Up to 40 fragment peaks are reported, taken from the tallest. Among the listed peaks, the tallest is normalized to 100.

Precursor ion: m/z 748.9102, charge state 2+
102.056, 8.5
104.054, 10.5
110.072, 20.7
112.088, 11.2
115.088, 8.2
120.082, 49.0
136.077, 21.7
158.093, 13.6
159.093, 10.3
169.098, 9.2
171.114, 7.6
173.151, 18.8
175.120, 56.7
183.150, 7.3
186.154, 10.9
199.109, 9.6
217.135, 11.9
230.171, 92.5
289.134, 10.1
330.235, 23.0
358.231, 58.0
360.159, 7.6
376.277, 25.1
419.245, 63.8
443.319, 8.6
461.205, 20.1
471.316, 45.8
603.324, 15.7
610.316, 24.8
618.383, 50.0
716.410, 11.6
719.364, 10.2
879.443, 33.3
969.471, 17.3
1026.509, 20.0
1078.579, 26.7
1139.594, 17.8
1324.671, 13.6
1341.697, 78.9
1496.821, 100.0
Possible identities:
#1 [TMT6plex]-QLFPTFDLMR | 0.99
PTMs: a TMT 6/10/11-plex tag on the N-terminus
Precursor error: -0.1 ppm
Intensity explained: 69%
Cleavages seen: 5 of 9
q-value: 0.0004
Protein: AsmA family protein (asmA, Q0K7Z2)
Location: 511-520
Taxon: Cupriavidus necator
Observed mass: 1495.806 Da
Identified fragments:
precursor 1496.821
cleaved tag 230.171
y3 419.245
b1 358.231
y1 175.120
b3 618.383
imm F 120.082
b2 471.316
y7 879.443
b7 1078.579
a1 330.235
PTFD internal 461.205
y8 1026.509
y9 1139.594
y1-17 158.093
imm R-17 112.088
imm M 104.054
y2-17 289.134
PT internal 199.109
a2 443.319
PT-28 internal 171.114
DLM internal 360.159

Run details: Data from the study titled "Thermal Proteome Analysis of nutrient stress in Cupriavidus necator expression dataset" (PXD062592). organism=Cupriavidus necator H16. Experimental condition: strain: H16; material: cells. Proteins were digested with trypsin. The data come from Q Exactive. The software merged each recognised isotope cluster into one peak at charge 1.